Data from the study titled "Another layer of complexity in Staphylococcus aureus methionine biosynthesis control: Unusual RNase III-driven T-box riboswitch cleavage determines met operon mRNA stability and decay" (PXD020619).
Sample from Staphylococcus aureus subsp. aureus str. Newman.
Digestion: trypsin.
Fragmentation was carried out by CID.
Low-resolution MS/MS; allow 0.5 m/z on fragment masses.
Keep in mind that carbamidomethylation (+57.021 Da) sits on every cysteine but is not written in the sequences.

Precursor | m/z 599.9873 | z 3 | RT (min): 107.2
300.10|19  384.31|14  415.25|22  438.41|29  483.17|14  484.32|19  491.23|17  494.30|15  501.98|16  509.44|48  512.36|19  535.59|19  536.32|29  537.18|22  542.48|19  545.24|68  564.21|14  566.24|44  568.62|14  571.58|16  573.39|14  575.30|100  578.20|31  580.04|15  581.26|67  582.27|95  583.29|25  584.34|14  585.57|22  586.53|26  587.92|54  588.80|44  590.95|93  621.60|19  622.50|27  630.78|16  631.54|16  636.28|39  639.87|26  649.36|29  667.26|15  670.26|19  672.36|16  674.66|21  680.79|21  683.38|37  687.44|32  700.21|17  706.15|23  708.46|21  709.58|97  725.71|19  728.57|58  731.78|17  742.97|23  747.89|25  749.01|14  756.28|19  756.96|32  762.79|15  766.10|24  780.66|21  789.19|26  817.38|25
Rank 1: EGVFSEPASNASIAGLIK(+8.01) (99%)
Elemental formula: C73[13C]6H128N18[15N]2O27; Mass error: +0.1 ppm; Share of listed intensity explained: 31%; Backbone bonds with an ion: 11 of 17; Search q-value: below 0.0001; From protein: Threonine synthase (thrC, A0A0H3KG89); Residues: 282-299; Observed mass: 1796.940 Da; Stretches of unproven order: E1-V3, P7-A8, S9-N10, G15-L16, I17-K18
Matched peaks: 575.30 y12++, 709.58 y7+, 545.24 b11++, 509.44 y5+, 683.38 y14++, 756.96 y15++, 438.41 y4+, 649.36 b6+, 622.50 y6+, 639.87 y13++, 817.38 b8+, 766.10 b16++, 415.25 b4-H2O+, 780.66 y8+